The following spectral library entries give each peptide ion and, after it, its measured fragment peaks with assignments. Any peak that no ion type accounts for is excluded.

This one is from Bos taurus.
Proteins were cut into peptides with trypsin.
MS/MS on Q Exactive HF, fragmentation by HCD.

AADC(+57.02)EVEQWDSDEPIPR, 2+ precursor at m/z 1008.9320
175.12 : 28 [y1]
258.11 : 33 [b3]
272.17 : 65 [y2]
276.07 : 19 [internal-DC(+57.02)]
290.08 : 20 [internal-C(+57.02)E]
389.15 : 17 [internal-C(+57.02)EV]
405.11 : 14 [internal-DC(+57.02)E]
482.31 : 64 [y4]
504.17 : 14 [internal-DC(+57.02)EV]
547.18 : 40 [b5]
611.35 : 47 [y5]
646.25 : 23 [b6]
813.41 : 42 [y7]
928.44 : 58 [y8]
1114.51 : 75 [y9]
1225.56 : 20 [y10-NH3]
1242.58 : 48 [y10]
1353.60 : 22 [y11-H2O]
1371.62 : 100 [y11]
1470.69 : 41 [y12]
1599.74 : 16 [y13]
Estimated probability: 0.99

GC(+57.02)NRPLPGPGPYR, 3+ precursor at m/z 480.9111
155.08 : 36 [internal-PG]
175.12 : 53 [y1]
293.13 : 21 [b5(2+)]
295.16 : 51 [y5(2+)]
372.20 : 22 [y7(2+)]
435.24 : 24 [y3]
488.20 : 27 [b4]
492.26 : 52 [y4]
589.31 : 81 [y5]
612.34 : 32 [y11(2+)]
646.33 : 100 [y6]
670.34 : 73 [a6]
698.35 : 69 [b6]
743.38 : 70 [y7]
852.41 : 24 [b8]
Estimated probability: 0.99